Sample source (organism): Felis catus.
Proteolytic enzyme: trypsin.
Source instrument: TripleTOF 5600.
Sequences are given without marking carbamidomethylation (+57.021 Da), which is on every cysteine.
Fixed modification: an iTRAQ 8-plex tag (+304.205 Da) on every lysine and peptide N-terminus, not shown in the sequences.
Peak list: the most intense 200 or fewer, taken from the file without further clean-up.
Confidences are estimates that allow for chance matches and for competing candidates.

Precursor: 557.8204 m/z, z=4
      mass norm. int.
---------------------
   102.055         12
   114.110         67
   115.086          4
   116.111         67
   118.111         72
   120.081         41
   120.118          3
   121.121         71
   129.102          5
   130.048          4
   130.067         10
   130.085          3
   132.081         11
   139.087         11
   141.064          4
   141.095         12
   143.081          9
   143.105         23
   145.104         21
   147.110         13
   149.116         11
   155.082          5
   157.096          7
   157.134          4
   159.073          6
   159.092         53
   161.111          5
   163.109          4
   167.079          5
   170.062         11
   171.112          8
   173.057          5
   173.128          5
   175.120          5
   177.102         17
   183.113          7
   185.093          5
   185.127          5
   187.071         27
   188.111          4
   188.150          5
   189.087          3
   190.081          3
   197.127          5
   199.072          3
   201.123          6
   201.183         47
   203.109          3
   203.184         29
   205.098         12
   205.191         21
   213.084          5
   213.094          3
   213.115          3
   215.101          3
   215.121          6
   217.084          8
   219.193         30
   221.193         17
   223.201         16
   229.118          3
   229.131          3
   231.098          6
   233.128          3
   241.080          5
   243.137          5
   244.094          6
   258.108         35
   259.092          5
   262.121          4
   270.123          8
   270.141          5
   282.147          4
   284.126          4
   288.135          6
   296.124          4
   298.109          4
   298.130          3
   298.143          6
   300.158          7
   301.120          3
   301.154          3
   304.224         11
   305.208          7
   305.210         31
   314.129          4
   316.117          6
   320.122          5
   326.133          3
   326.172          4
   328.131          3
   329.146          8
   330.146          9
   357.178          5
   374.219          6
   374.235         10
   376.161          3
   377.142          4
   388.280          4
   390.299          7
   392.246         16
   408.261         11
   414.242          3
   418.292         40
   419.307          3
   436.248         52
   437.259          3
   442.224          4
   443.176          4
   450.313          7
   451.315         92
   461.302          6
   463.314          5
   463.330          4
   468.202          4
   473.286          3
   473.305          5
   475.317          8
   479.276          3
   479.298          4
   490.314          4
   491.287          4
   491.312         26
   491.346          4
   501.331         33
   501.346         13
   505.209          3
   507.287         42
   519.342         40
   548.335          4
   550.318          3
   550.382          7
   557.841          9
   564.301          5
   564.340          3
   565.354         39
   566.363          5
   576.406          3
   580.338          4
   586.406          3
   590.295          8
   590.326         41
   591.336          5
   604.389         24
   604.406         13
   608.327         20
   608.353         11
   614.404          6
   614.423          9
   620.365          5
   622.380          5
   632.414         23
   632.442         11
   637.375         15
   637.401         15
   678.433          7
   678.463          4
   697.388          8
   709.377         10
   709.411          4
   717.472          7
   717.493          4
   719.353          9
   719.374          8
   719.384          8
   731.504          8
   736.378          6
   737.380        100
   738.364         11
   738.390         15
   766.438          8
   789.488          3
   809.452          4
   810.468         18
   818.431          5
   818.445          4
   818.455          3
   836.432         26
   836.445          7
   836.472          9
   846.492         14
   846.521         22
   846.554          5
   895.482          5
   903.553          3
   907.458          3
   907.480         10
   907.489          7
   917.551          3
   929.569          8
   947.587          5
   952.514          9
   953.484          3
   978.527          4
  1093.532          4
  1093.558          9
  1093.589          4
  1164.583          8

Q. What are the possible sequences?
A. LTIVDTVGFGDQINK
Estimated confidence: near certain, 99%

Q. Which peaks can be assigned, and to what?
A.
114.110 reporter
116.111 reporter
118.111 reporter
120.118 reporter
121.121 reporter
305.210 cleaved tag
390.299 a1
418.292 b1
451.315 y1
491.346 a2
501.331 b2-H2O
519.342 b2
548.335 y2-NH3
565.354 y2
566.363 y2+i
614.423 b3-H2O
632.414 b3
678.433 y3
731.504 b4
846.521 b5
929.569 b6-H2O
978.527 y6

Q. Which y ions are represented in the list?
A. y1, y2, y3 and y6.

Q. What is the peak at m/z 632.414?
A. You are looking at b3 at m/z 632.414, which corresponds to the first 3 residues (LTI), charge 1+.

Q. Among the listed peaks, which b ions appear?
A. b1, b2, b3, b4 and b5.

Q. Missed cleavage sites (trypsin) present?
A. No, none.